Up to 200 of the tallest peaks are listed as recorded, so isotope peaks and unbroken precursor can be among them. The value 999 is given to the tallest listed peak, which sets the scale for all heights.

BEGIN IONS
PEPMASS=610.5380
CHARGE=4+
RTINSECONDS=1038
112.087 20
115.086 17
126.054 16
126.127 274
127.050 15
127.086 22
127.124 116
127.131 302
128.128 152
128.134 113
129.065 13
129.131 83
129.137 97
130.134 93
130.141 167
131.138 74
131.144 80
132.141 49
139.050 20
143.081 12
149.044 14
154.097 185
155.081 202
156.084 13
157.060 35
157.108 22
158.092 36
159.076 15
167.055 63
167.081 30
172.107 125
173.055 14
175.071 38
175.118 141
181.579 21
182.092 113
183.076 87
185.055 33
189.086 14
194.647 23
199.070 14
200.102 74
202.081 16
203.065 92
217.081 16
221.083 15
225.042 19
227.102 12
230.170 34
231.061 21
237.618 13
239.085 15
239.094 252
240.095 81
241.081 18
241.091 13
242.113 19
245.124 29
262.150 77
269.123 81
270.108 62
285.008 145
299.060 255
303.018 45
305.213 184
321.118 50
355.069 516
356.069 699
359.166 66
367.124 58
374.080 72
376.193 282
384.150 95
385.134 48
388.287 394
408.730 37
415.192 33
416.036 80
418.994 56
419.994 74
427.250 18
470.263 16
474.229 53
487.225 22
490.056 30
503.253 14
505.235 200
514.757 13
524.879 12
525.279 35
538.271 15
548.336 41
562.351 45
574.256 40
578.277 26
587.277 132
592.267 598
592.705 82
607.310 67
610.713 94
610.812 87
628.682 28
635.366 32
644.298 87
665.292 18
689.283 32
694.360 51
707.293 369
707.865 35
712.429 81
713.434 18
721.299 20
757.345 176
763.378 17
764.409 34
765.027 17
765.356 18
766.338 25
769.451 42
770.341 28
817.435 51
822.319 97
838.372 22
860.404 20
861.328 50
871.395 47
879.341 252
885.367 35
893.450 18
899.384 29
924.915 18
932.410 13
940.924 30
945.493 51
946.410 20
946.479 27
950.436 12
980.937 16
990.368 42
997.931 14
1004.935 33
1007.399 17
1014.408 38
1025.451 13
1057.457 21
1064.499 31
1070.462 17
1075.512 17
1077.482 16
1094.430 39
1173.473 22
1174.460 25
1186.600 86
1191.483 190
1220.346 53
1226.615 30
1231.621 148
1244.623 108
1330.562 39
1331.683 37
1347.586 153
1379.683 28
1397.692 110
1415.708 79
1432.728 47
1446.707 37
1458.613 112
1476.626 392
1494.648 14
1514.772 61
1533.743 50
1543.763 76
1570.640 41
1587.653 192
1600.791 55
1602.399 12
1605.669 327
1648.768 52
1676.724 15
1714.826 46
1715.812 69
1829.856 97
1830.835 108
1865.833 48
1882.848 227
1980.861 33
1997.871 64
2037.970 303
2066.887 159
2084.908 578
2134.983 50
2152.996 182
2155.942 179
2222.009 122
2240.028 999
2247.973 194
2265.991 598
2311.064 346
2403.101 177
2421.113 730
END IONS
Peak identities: 112.087 (immonium R-17), 126.127 (reporter ion), 127.124 (reporter ion), 127.131 (reporter ion), 128.128 (reporter ion), 128.134 (reporter ion), 129.131 (reporter ion), 129.137 (reporter ion), 130.134 (reporter ion), 130.141 (reporter ion), 131.138 (reporter ion), 131.144 (reporter ion), 132.141 (reporter ion), 157.108 (y1-18), 158.092 (y1-17), 159.076 (int AS), 172.107 (a2), 173.055 (int GD), 175.071 (int SD-28), 175.118 (y1), 182.092 (b2-18), 183.076 (b2-17), 185.055 (int SD-18), 189.086 (int SE-28), 199.070 (int SE-18), 200.102 (b2), 202.081 (int NS), 203.065 (int SD), 217.081 (int SE), 231.061 (int DD), 245.124 (y2-17), 262.150 (y2), 269.123 (b3-18), 270.108 (b3-17), 305.213 (tag ion), 359.166 (y3-17), 376.193 (y3), 384.150 (b4-18), 385.134 (b4-17), 408.730 (b5-18^2), 415.192 (int EER), 487.225 (y4-18), 505.235 (y4), 548.336 (int DK(+304.21)), 562.351 (int K(+304.21)E), 574.256 (y5-18), 592.267 (y5), 635.366 (int SDK(+304.21)), 665.292 (y12-18^2), 689.283 (y6-18), 707.293 (y6), 707.865 (b10-18^2), 764.409 (int SDK(+304.21)E), 817.435 (b5-17), 822.319 (y7), 861.328 (y8-18), 879.341 (y8), 945.493 (b6-18), 946.479 (b6-17), 990.368 (y9-17), 1007.399 (y9), 1075.512 (b7-17), 1094.430 (y10), 1173.473 (y11-18), 1174.460 (y11-17), 1191.483 (y11), 1231.621 (b8-17), 1330.562 (y12-17), 1347.586 (y12), 1415.708 (b10-17), 1432.728 (b10), 1458.613 (y13-18), 1476.626 (y13), 1543.763 (b11-17), 1587.653 (y14-18), 1600.791 (b12-17), 1605.669 (y14), 1714.826 (b13-18), 1715.812 (b13-17), 1829.856 (b14-18), 1830.835 (b14-17), 2037.970 (y15), 2134.983 (y16-18), 2152.996 (y16), 2222.009 (y17-18), 2240.028 (y17), 2247.973 (b18-17), 2311.064 (y18)
Interpretation: QASDK(+304.21)EERPSQGDDSENSR (secure)
Modified residues: a TMTpro tag on K5; Precursor mass error: -0.1 ppm; Matched intensity: 53%; Backbone bonds with an ion: 18 of 18; Taxon: Mus musculus; Residues whose order the peaks leave open: none

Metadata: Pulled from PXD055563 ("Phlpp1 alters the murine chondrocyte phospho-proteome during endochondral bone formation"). Sample: Mus musculus. Conditions of this sample: material: chondrocytes; extract: total protein (unenriched); fraction: 10. Digest: trypsin. Tandem mass spectra were obtained on Orbitrap Fusion Lumos.